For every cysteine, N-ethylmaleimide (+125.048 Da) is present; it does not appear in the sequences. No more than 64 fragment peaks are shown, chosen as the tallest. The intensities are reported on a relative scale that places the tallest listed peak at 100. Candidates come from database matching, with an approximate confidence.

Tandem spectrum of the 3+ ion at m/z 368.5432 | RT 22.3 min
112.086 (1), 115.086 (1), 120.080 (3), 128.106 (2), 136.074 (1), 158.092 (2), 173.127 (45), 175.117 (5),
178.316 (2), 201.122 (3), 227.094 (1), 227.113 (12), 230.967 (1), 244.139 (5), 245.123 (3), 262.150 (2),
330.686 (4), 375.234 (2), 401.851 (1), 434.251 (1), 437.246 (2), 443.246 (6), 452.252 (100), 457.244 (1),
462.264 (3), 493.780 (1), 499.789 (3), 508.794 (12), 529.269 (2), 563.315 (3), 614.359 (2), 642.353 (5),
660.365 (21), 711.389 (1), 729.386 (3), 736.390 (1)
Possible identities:
1. SLSRPTSISR [99%]
Modified residues: none | Chemical formula: C45H82N16O16 | Monoisotopic mass: 1102.6095 Da | Mass error: -1.5 ppm | Matched intensity: 87% | Bond coverage: 8 of 9
Peak annotations:
| m/z | ion |
|---|---|
| 112.086 | R-NH3 immonium |
| 158.092 | y1-NH3 |
| 173.127 | a2 |
| 175.117 | y1 |
| 201.122 | b2 |
| 244.139 | y2-H2O |
| 245.123 | y2-NH3 |
| 262.150 | y2 |
| 330.686 | y6++ |
| 375.234 | y3 |
| 443.246 | y8-H2O++ |
| 452.252 | y8++ |
| 462.264 | y4 |
| 499.789 | y9-H2O++ |
| 508.794 | y9++ |
| 563.315 | y5 |
| 614.359 | a6 |
| 642.353 | b6 |
| 660.365 | y6 |
| 729.386 | b7 |

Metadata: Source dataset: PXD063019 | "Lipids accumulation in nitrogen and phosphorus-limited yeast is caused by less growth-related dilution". Species listed for the study: Yarrowia lipolytica and Rhodotorula toruloides. Conditions of this sample: strain: IFO0880; material: cells; method: label-free data-dependent acquisition, Orbitrap Fusion Lumos. Proteins were proteolysed with trypsin. Ions fragmented via HCD.